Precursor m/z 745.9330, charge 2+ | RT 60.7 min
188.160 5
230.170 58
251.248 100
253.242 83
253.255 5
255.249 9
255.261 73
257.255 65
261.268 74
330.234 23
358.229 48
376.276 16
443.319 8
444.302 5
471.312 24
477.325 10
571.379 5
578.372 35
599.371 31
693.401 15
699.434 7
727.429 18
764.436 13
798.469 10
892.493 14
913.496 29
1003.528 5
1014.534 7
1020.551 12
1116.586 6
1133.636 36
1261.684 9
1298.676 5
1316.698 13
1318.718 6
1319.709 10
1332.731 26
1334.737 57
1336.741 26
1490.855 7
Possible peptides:
1) (tmt)-QLQQADTTK(tmt), probability 99%
Modifications: a TMT 6/10/11-plex tag on the N-terminus and a TMT 6/10/11-plex tag on K9 | Molecular formula: C58[13C]8H113N15[15N]2O21 | Calculated monoisotopic mass: 1489.8506 Da | Error: +0.6 ppm | Cleavages seen: 8 of 8 | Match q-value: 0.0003
Explained peaks: 230.17 -> intact tag; 330.23 -> a1; 358.23 -> b1; 376.28 -> y1; 443.32 -> a2; 471.31 -> b2; 477.33 -> y2; 571.38 -> a3; 578.37 -> y3; 599.37 -> b3; 693.40 -> y4; 699.43 -> a4; 727.43 -> b4; 764.44 -> y5; 798.47 -> b5; 892.49 -> y6; 913.50 -> b6; 1003.53 -> y7-NH3; 1014.53 -> b7; 1020.55 -> y7; 1133.64 -> y8; 1490.86 -> prec

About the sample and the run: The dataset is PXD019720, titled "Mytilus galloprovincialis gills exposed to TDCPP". The biological material was derived from Mytilus galloprovincialis. Recorded for this sample: run type: fraction series; material: gills; mixed conditions: control, solvent control (acetone) and TDCPP 10 µg/L at 7 and 28 days; extract: high pH reversed-phase peptide fraction; fraction: fraction 4. The protein sample was treated with trypsin for digestion. Run on LTQ Orbitrap Elite.